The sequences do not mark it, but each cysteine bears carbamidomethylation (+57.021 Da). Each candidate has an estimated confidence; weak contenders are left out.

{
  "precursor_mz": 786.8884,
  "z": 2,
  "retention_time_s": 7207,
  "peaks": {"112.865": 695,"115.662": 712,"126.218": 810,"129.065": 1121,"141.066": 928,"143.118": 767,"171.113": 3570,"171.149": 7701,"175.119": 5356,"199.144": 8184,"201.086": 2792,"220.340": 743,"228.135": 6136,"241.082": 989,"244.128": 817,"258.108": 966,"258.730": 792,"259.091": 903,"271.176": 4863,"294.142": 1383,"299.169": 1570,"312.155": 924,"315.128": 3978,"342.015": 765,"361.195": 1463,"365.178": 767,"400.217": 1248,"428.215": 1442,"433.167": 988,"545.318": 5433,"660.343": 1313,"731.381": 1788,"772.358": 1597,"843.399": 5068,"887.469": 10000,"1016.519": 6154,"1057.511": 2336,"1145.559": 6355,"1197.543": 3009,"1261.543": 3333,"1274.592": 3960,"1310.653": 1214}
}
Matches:
1. LGGAEEEVGADALWR	99%
Modifications: none; Molecular formula: C68H105N19O24; Share of listed intensity explained: 63%; Organism: Taeniopygia guttata; Precursor neutral mass: 1571.762 Da; Order not shown by the fragments: L1-G2, V8-G9, A12-L13
Marked peaks: y8 = 887.469; y10 = 1145.559; y9 = 1016.519; b3 = 228.135; y4 = 545.318; y1 = 175.119; a4 = 271.176; internal GGAE = 315.128; y11 = 1274.592; b2 = 171.113; internal AE = 201.086; y6 = 731.381; b4 = 299.169; y2 = 361.195; b5 = 428.215; y5 = 660.343; a5 = 400.217; internal GA = 129.065; internal EE-H2O = 241.082; internal GAE = 258.108; internal EE = 259.091; a2 = 143.118

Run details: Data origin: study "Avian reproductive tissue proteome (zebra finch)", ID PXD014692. Sample: Taeniopygia guttata. The sample: run type: fraction series; extract: RIPA buffer protein extract, SDS-PAGE in-gel tryptic digest. Digestion was done with trypsin. Acquired on Q Exactive with HCD.